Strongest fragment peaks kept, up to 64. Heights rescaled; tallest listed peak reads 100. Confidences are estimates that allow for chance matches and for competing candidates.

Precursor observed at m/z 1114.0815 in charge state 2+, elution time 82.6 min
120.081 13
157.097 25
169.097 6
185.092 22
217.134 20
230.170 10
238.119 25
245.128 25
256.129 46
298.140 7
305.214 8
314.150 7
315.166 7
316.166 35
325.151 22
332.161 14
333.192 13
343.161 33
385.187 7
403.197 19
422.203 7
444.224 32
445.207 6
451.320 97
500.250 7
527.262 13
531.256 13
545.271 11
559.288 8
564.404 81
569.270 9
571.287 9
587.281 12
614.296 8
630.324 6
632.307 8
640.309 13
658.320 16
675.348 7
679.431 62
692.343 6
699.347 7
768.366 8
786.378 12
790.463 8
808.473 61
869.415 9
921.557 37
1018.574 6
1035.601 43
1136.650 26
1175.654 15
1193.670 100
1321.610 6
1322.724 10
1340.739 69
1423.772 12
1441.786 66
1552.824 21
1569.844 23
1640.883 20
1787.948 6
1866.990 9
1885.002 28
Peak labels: 451.320 = y1 +K(+304.21) | 564.404 = y2 +I | 679.431 = y3 +D | 808.473 = y4 +E | 921.557 = y5 +L | 1035.601 = y6 +N | 1136.650 = y7 +T | 1193.670 = y8 +G | 1340.739 = y9 +F | 1441.786 = y10 +T | 1569.844 = y11 +Q | 1640.883 = y12 +A | 1787.948 = y13 +F | 1885.002 = y14 +P | 185.092 = b2 +SP | 256.129 = b3 +A | 343.161 = b4 +S | 587.281 = b6 +PF | 658.320 = b7 +A | 786.378 = b8 +Q | 790.463 = y4-H2O | 1018.574 = y6-NH3 | 1175.654 = y8-H2O | 1322.724 = y9-H2O | 1423.772 = y10-H2O | 1552.824 = y11-NH3 | 1866.990 = y14-H2O | 238.119 = b3-H2O | 325.151 = b4-H2O | 422.203 = b5-H2O | 569.270 = b6-H2O | 640.309 = b7-H2O | 768.366 = b8-H2O | 869.415 = b9-H2O | 157.097 = a2 | 315.166 = a4 | 559.288 = a6 | 630.324 = a7 | 169.097 = internal-PA | 217.134 = internal-PF-CO | 245.128 = internal-PF | 314.150 = internal-SPF-H2O | 316.166 = internal-PFA | 332.161 = internal-SPF | 403.197 = internal-ASPF | 444.224 = internal-PFAQ | 500.250 = internal-PASPF | 545.271 = internal-PFAQT | 571.287 = internal-PASPFA | 692.343 = internal-PFAQTF | 120.081 = immonium F | 305.214 = intact tag
Best hit: SPASPFAQTFGTNLEDIK(+304.21)
Estimated confidence: almost certain, 99%
Other candidates: none
Modifications: a TMTpro tag on K18
Elemental formula: C94[13C]7H156N22[15N]2O32
Monoisotopic mass: 2226.1493 Da
Intensity explained: 92%
Bond coverage: 16 of 17
Source protein: Microtubule-associated protein 2 (Map2, P15146)
Protein's organism: Rattus norvegicus
Stretches of unproven order: S1-P2

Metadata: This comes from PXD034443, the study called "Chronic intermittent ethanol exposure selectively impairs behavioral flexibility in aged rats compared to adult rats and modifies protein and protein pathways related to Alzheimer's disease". Material from Rattus norvegicus was analysed. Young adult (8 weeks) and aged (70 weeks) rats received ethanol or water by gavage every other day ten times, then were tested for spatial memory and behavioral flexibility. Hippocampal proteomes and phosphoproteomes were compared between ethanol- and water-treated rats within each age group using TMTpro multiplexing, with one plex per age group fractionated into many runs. Sample details: material: hippocampus; time: young adult (8 weeks old at start); tmt mix: ethanol gavage and water gavage rats; fraction: 22. The protease used was trypsin. These spectra were measured on Q Exactive HF.